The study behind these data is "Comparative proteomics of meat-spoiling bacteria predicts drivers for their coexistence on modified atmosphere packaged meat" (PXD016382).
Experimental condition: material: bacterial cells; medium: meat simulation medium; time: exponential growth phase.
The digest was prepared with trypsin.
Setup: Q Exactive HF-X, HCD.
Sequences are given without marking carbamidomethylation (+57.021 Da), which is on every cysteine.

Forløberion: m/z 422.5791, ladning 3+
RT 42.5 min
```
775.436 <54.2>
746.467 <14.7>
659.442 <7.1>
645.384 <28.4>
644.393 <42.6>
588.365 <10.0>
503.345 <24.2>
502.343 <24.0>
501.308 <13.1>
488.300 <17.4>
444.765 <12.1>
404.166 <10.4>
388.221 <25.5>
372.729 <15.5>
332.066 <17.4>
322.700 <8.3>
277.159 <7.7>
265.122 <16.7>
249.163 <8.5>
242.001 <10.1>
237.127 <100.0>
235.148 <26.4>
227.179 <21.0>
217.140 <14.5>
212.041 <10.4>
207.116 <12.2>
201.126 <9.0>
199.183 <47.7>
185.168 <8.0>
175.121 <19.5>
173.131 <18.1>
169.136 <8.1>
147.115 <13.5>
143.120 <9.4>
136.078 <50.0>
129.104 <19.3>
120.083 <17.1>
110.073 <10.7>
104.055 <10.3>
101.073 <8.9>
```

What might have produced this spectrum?
TYLIMGVANKR
Assignment confidence: 99%

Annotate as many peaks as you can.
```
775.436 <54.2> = y7
746.467 <14.7> = ?
659.442 <7.1> = ?
645.384 <28.4> = ?
644.393 <42.6> = y6
588.365 <10.0> = ?
503.345 <24.2> = ?
502.343 <24.0> = ?
501.308 <13.1> = y9++
488.300 <17.4> = y4
444.765 <12.1> = y8++
404.166 <10.4> = ?
388.221 <25.5> = y7++
372.729 <15.5> = ?
332.066 <17.4> = ?
322.700 <8.3> = y6++
277.159 <7.7> = int(YL)
265.122 <16.7> = b2
249.163 <8.5> = int(YL-CO)
242.001 <10.1> = ?
237.127 <100.0> = a2
235.148 <26.4> = ?
227.179 <21.0> = int(LI)
217.140 <14.5> = ?
212.041 <10.4> = ?
207.116 <12.2> = ?
201.126 <9.0> = ?
199.183 <47.7> = int(LI-CO)
185.168 <8.0> = ?
175.121 <19.5> = y1
173.131 <18.1> = ?
169.136 <8.1> = ?
147.115 <13.5> = ?
143.120 <9.4> = ?
136.078 <50.0> = imm Y
129.104 <19.3> = ?
120.083 <17.1> = ?
110.073 <10.7> = ?
104.055 <10.3> = imm M
101.073 <8.9> = ?
```

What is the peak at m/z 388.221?
m/z 388.221 is y7++: the last 7 residues (MGVANKR), charge 2+.